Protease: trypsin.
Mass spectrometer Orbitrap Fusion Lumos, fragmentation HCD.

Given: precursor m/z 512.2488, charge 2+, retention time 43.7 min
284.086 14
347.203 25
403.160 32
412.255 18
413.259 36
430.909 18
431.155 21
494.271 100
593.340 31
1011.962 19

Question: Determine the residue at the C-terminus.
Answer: It is arginine (R).

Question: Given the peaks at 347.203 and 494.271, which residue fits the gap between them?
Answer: The two peaks differ by 147.068; this matches phenylalanine (F), residue mass 147.068.

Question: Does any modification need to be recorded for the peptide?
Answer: Yes. To report: cyclisation to pyroglutamate on the N-terminus.

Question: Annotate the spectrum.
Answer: y3 +TAR at 347.20, y4 +F at 494.27, y5 +V at 593.34, b3 +(pyro)-QGD at 284.09, b4 +F at 431.16, a4 at 403.16

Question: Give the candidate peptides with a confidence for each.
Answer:
  (pyro)-QGDFVFTAR: 99%

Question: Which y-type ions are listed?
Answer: y3, y4 and y5.

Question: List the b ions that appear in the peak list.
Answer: b3 and b4.

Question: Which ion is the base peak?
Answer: The ion y4 gives the peak at m/z 494.271; it corresponds to the last 4 residues (FTAR), charge 1+.

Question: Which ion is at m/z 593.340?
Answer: Identity of m/z 593.340: y5 - the last 5 residues (VFTAR), charge 1+.